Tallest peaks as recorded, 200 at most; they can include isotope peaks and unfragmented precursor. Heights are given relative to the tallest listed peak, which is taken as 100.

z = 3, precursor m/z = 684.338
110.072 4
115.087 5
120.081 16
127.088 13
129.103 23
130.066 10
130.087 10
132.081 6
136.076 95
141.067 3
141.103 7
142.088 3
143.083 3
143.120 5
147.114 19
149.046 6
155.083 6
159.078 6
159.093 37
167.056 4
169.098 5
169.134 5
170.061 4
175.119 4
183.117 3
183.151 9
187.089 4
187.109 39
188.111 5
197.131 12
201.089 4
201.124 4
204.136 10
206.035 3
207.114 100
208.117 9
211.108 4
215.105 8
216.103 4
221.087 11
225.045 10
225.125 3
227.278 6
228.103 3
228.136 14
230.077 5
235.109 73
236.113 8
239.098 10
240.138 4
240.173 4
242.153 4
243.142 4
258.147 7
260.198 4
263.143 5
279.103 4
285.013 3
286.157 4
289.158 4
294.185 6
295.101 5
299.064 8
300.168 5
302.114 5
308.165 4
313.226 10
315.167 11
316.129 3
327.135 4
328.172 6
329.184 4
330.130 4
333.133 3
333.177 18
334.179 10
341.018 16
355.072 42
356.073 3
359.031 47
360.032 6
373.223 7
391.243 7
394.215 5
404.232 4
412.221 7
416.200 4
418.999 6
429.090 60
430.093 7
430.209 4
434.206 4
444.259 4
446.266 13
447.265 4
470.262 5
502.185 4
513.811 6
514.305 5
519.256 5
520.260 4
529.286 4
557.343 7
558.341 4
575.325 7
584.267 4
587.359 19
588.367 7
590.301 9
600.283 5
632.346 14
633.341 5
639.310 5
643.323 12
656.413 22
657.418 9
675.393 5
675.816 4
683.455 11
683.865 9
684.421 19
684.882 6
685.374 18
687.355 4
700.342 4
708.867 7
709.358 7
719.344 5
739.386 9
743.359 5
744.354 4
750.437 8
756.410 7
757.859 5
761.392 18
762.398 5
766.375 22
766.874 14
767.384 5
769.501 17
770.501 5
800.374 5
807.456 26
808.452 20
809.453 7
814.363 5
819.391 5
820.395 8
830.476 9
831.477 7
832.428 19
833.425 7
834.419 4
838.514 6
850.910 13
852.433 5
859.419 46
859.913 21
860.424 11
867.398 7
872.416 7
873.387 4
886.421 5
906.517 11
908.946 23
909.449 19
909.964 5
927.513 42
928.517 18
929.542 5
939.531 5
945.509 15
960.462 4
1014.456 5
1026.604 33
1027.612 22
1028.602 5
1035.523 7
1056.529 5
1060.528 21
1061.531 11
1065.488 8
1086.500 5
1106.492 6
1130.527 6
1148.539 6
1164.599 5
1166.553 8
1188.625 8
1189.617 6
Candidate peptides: {"AYVWDNNKDLAEWLE(cam)K": "75%"}
Peaks accounted for: 129.103 (y1-H2O), 130.087 (y1-NH3), 136.076 (immonium Y), 147.114 (y1), 159.093 (immonium W), 201.089 (internal AE), 207.114 (a2), 208.117 (a2 M+1), 230.077 (internal DN), 235.109 (b2), 236.113 (b2 M+1), 263.143 (internal YV), 286.157 (internal VW), 302.114 (internal WD), 308.165 (y4-NH3^2+), 315.167 (y2-H2O), 316.129 (internal EW), 333.177 (y2), 446.266 (y3), 447.265 (y3 M+1), 632.346 (y4), 643.323 (y10-NH3^2+), 700.342 (y11-NH3^2+), 708.867 (y11^2+), 757.859 (y12-NH3^2+), 761.392 (y5), 762.398 (y5 M+1), 766.375 (y12^2+), 766.874 (y12^2+ M+1), 832.428 (y6), 833.425 (y6 M+1), 850.910 (b14-H2O^2+), 859.419 (y13^2+), 908.946 (y14^2+), 909.449 (y14^2+ M+1), 927.513 (y7-H2O), 928.517 (y7-H2O M+1), 945.509 (y7), 1060.528 (y8), 1061.531 (y8 M+1), 1106.492 (b9), 1188.625 (y9)

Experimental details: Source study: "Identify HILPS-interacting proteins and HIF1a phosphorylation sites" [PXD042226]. Organism(s): Homo sapiens. Sample details: material: RNA pull-down eluate; treatment: bait: biotinylated sense HILPS RNA. The proteins underwent trypsin digestion. MS/MS on Q Exactive, fragmentation by HCD.